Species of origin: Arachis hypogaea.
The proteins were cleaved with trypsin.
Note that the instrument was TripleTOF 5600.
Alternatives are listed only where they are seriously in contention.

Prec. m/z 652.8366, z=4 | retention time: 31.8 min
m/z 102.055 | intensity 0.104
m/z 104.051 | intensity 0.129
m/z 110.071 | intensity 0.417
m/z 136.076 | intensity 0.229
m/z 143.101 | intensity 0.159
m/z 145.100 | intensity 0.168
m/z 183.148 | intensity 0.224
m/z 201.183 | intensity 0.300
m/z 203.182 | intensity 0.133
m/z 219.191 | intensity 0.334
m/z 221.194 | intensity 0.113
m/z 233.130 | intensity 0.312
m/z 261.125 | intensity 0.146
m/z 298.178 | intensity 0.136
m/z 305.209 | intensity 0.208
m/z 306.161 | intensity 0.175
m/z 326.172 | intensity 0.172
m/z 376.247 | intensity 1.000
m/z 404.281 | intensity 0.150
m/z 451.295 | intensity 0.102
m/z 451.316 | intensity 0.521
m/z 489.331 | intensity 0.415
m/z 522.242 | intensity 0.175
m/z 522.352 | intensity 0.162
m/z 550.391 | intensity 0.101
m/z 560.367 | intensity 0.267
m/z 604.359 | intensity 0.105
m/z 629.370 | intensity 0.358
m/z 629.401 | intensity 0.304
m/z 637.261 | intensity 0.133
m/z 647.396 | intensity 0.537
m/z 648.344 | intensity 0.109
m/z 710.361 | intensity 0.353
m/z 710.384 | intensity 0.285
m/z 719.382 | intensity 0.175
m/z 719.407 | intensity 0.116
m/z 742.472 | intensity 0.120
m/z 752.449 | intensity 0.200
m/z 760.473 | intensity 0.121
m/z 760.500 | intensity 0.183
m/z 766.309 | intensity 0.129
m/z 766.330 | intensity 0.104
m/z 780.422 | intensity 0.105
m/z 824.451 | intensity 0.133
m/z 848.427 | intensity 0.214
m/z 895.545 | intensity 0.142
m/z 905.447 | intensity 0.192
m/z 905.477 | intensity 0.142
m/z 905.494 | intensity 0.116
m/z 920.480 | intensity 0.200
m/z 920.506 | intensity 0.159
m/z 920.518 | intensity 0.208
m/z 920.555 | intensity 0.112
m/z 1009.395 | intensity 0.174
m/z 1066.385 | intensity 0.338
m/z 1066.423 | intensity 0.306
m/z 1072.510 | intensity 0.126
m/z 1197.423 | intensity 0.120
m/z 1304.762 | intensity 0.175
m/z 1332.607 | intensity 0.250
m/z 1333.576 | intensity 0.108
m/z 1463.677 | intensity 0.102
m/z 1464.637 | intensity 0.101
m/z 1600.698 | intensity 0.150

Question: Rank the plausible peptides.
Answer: {"[iTRAQ8plex]-VDEAEHSMEMHLPYLAK[iTRAQ8plex]": "near certain, 99%"}

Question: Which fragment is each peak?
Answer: 102.055 is immonium E, 104.051 is immonium M, 110.071 is immonium H, 136.076 is immonium Y, 305.209 is tag ion, 404.281 is b1, 451.316 is y1, 522.352 is y2, 648.344 is b3, 719.382 is b4, 848.427 is b5, 895.545 is y5, 1072.510 is b7, 1332.607 is b9, 1600.698 is b11

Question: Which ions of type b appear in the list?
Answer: b1, b3, b4, b5, b7, b9 and b11.

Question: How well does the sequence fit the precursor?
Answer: That is an error of -4.4 ppm, since the calculated m/z is 652.8394.

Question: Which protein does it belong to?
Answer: Protein MEMO1 (Ahy_A08g040935, A0A444XX95), residues 124 to 140.